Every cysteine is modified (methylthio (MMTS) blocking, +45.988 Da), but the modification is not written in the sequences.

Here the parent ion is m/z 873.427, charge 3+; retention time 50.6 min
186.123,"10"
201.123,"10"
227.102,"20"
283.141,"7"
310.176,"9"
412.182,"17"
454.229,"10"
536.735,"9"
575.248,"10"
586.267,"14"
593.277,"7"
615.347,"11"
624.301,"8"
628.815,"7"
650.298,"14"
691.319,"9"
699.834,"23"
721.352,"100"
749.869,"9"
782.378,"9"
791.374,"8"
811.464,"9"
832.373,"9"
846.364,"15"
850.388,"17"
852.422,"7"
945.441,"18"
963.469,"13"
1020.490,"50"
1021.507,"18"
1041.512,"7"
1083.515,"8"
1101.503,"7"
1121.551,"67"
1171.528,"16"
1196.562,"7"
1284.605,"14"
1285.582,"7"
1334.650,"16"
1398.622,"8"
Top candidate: VPGDKFGDEPEINVTGLEPGQEYK
Match probability: 90%
Theoretical neutral mass: 2617.2548 Da; Share of listed intensity explained: 73%; Bond coverage: 11 of 23; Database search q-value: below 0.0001; Species: Diaphorina citri
Ion assignments:
186.123,"10" ?
201.123,"10" internal VT
227.102,"20" internal EP
283.141,"7" internal PGQ
310.176,"9" y2
412.182,"17" internal EPGQ
454.229,"10" internal PEIN
536.735,"9" ?
575.248,"10" internal PGQEY
586.267,"14" b11(2+)
593.277,"7" ?
615.347,"11" ?
624.301,"8" y5
628.815,"7" ?
650.298,"14" ?
691.319,"9" b13-17(2+)
699.834,"23" b13(2+)
721.352,"100" y6
749.869,"9" ?
782.378,"9" ?
791.374,"8" b15-17(2+)
811.464,"9" ?
832.373,"9" y7-18
846.364,"15" ?
850.388,"17" y7
852.422,"7" ?
945.441,"18" b9
963.469,"13" y8
1020.490,"50" y9
1021.507,"18" ?
1041.512,"7" ?
1083.515,"8" ?
1101.503,"7" ?
1121.551,"67" y10
1171.528,"16" b11
1196.562,"7" ?
1284.605,"14" b12
1285.582,"7" ?
1334.650,"16" y12
1398.622,"8" ?

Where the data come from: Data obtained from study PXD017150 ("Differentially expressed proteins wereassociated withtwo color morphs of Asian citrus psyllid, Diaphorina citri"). Sample from Diaphorina citri. The digesting enzyme was trypsin. Acquisition was done on Q Exactive.